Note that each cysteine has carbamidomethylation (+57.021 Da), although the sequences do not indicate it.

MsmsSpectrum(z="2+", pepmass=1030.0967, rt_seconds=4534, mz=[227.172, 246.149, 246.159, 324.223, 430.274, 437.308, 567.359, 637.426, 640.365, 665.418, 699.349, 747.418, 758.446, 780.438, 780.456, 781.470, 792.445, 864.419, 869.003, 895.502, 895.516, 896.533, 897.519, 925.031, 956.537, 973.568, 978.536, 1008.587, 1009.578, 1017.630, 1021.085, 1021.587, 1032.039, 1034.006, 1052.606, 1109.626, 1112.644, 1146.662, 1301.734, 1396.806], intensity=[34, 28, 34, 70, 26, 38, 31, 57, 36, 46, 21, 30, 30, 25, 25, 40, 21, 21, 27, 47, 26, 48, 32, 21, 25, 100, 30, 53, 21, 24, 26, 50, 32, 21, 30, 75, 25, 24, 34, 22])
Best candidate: IPILEVDGLTLHQSLAIAR [secure]
Formula: C93H159N25O27 | Calculated mass: 2058.1837 Da | Mass error: -2.4 ppm | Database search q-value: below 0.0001 | Protein: Hematopoietic prostaglandin D synthase (HPGDS, O60760) | Species: Homo sapiens
Identified fragments:
* 246.159 = y2
* 430.274 = y4
* 758.446 = y7
* 895.516 = y8
* 1008.587 = y9
* 1109.626 = y10
* 640.365 = y12++
* 747.418 = y14++
* 925.031 = y17++
* 973.568 = y18++
* 324.223 = b3
* 437.308 = b4
* 665.418 = b6
* 780.456 = b7
* 1301.734 = b12
* 1146.662 = b11-H2O
* 637.426 = a6
* 1021.085 = precursor-H2O++
* 1021.587 = precursor-NH3++
* 227.172 = int(IL)

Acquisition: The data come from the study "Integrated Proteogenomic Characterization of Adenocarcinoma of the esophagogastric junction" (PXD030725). Sample from Homo sapiens. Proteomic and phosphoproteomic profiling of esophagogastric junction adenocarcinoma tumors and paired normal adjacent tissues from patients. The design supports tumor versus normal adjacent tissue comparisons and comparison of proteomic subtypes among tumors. The protease here was trypsin. Instrument = autoflex.